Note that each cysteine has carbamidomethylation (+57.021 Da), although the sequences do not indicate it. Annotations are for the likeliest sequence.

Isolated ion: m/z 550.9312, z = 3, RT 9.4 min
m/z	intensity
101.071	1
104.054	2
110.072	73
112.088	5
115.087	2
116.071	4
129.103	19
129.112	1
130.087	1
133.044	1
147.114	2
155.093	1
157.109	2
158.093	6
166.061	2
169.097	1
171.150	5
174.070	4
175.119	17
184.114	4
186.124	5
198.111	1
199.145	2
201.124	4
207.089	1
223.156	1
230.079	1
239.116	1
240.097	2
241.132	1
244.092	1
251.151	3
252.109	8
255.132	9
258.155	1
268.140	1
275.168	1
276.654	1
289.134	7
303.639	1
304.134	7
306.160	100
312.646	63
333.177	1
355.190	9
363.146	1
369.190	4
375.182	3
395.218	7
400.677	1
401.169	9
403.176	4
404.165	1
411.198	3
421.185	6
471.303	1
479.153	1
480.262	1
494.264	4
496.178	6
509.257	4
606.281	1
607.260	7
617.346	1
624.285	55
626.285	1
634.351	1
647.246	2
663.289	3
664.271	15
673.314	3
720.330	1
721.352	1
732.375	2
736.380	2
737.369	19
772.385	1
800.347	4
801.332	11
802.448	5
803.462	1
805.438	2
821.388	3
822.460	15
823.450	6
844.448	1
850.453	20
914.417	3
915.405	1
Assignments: 175.119 y1 +R | 306.160 y2 +M | 421.185 y3 +N(+0.98) | 664.271 y5 +NE | 801.332 y6 +H | 401.169 y6(2+) | 914.417 y7 +I | 258.155 b2 +RT | 395.218 b3 +H | 198.111 b3(2+) | 509.257 b4 +N | 255.132 b4(2+) | 624.285 b5 +D | 312.646 b5(2+) | 737.369 b6 +I | 369.190 b6(2+) | 850.453 b7 +I | 494.264 b8(2+) +H | 673.314 b11(2+) +NEN(+0.98) | 157.109 y1-H2O | 158.093 y1-NH3 | 289.134 y2-NH3 | 403.176 y3-H2O | 404.165 y3-NH3 | 647.246 y5-NH3 | 241.132 b2-NH3 | 606.281 b5-H2O | 607.260 b5-NH3 | 303.639 b5-H2O(2+) | 304.134 b5-NH3(2+) | 129.112 a1 | 822.460 a7 | 223.156 int. IH-CO | 230.079 int. ND | 239.116 int. TH | 244.092 int. NE | 251.151 int. IH | 252.109 int. HN | 496.178 int. HNEN(+0.98) | 104.054 imm(M) | 110.072 imm(H) | 112.088 imm(R-NH3)
Candidate: RTHNDIIHNEN(+0.98)MR
Posterior probability: 0.99
Other candidates: none close
PTMs: deamidation on N11
Chemical formula: C66H107N25O23S
Intensity explained: 81%
Precursor neutral mass: 1649.772 Da
Order not fixed by the main ion series: R1-T2, N9-E10

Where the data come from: Sample from Homo sapiens. Shotgun proteomics response profiling was used to study the mechanisms of action of arsenic trioxide and four anticancer metallodrugs in the colon carcinoma cell lines HCT116 and SW480. This dataset holds the cytoplasmic proteome of untreated HCT116 cells, as three biological replicates each injected twice. The sample: strain: HCT116; material: cultured cells; extract: cytoplasmic fraction; treatment: untreated; method: shotgun LC-MS/MS, Q Exactive. Proteolysis: trypsin. Dissociation method: HCD.